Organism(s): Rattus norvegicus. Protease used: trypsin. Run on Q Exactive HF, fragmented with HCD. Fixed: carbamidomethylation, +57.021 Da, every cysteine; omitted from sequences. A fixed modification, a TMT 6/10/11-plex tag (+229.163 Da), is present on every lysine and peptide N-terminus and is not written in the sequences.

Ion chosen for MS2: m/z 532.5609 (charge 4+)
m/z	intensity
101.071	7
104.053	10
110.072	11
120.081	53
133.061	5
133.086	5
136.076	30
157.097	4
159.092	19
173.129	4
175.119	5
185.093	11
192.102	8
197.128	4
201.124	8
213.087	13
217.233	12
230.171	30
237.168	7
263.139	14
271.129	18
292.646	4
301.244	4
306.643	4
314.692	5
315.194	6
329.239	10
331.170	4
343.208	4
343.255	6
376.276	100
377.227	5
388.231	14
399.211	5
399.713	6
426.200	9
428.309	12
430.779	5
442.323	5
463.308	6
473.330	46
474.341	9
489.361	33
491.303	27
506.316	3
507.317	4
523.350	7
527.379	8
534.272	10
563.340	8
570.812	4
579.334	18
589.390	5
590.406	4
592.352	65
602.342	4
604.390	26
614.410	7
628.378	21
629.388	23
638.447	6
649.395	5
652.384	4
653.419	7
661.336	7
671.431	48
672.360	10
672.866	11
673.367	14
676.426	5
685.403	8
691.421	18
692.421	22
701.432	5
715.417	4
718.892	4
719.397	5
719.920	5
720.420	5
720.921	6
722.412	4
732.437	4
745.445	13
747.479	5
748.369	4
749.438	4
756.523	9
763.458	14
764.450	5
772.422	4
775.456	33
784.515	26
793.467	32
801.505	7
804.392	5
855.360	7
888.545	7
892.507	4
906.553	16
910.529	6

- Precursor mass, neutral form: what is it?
  2126.214 Da, which is the difference m/z − 1.00728 multiplied by 4.

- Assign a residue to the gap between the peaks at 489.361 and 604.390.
  A difference of 115.029 is observed; it matches aspartate (D), residue mass 115.027.

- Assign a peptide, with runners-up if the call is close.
  VVVSGLPPSGSWQDLK [0.99]

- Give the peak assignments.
  y1 (376.28), b5 (671.43), y2 (489.36), cleaved tag (230.17), y3 (604.39), b6 (784.52), immonium W (159.09), y10(2+) 2nd isotope (673.37), b2 (428.31), y10(2+) isotope (672.87), y10(2+) (672.36), b1 (329.24), internal PPSGS (426.20), a6 (756.52), b3 (527.38), b5-H2O (653.42), immonium Q (101.07), b4 (614.41), y4-NH3 (715.42), a1 (301.24)

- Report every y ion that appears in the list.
  y1, y2, y3 and y10.

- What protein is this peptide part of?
  Serine/arginine-rich splicing factor 1 (Srsf1, A0A8I6GMR8), residues 123 to 138 (shared; other genes: 1).